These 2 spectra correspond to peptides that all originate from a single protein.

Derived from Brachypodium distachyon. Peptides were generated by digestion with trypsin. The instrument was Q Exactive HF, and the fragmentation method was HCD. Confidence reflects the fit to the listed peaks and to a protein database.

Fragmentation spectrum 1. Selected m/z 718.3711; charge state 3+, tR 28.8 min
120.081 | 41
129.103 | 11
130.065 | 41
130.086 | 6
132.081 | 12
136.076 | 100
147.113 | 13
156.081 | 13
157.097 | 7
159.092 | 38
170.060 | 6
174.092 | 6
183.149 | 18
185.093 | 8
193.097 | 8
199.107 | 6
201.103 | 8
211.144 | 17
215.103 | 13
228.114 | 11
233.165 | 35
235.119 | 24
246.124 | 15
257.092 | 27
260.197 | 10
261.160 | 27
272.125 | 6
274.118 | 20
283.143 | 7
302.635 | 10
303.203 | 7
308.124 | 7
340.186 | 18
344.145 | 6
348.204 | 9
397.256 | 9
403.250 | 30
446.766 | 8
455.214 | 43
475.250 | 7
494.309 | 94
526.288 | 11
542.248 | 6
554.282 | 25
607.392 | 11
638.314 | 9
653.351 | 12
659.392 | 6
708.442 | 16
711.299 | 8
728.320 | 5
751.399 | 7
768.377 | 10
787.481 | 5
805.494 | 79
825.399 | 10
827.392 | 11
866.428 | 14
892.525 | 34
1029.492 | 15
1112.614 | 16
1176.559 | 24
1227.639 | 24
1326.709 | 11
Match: WSPLEDVVDGYSPTLPHLK
Confidence: very strong, 99%
Interpreted peaks:
mz,ion
147.113,y1 +K
260.197,y2 +L
397.256,y3 +H
494.309,y4 +P
607.392,y5 +L
708.442,y6 +T
805.494,y7 +P
403.250,y7++
892.525,y8 +S
446.766,y8++
1112.614,y10 +GY
1227.639,y11 +D
1326.709,y12 +V
274.118,b2 +WS
728.320,b6
827.392,b7 +V
129.103,y1-H2O
130.086,y1-NH3
787.481,y7-H2O
246.124,a2
157.097,int(SP-CO)
183.149,int(PL-CO)
185.093,int(SP)
199.107,int(PT)
211.144,int(PL)
215.103,int(DV)
235.119,int(PH)
272.125,int(VDG)
308.124,int(GYS)
340.186,int(PLE)
344.145,int(EDV)
348.204,int(LPH)
455.214,int(PLED)
554.282,int(PLEDV)
653.351,int(PLEDVV)
659.392,int(PTLPHL)
136.076,immonium Y
159.092,immonium W

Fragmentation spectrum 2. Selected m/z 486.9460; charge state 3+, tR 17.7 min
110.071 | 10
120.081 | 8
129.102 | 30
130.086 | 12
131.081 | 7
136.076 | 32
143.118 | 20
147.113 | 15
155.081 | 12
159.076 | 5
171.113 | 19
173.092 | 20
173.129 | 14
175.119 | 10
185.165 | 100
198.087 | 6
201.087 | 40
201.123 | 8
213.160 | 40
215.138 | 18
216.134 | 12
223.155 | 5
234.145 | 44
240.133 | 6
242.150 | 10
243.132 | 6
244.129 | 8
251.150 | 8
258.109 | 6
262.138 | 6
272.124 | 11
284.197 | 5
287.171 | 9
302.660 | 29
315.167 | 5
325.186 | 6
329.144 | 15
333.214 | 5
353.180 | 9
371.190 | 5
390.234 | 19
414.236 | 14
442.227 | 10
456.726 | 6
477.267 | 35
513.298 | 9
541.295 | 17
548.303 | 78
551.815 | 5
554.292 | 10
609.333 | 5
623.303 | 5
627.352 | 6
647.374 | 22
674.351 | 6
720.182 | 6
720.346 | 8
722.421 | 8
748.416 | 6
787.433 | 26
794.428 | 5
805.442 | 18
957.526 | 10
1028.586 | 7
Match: LVAEAGIGTVASGVSK
Confidence: very strong, 99%
Interpreted peaks:
mz,ion
147.113,y1 +K
234.145,y2 +S
333.214,y3 +V
390.234,y4 +G
477.267,y5 +S
548.303,y6 +A
647.374,y7 +V
748.416,y8 +T
805.442,y9 +G
213.160,b2 +LV
284.197,b3 +A
541.295,b6 +EAG
129.102,y1-H2O
130.086,y1-NH3
216.134,y2-H2O
787.433,y9-H2O
185.165,a2
131.081,int(GT-CO)
143.118,int(VA-CO)
159.076,int(GT)
171.113,int(VA)
173.092,int(AE-CO)
173.129,int(TV-CO)
201.087,int(AE)
201.123,int(TV)
242.150,int(AGI)
244.129,int(SGV)
258.109,int(EAG)
272.124,int(AEA)
315.167,int(VASG)
329.144,int(AEAG)
371.190,int(VAEA)

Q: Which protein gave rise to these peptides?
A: glutamate synthase (ferredoxin) (LOC100827937, I1GRK9).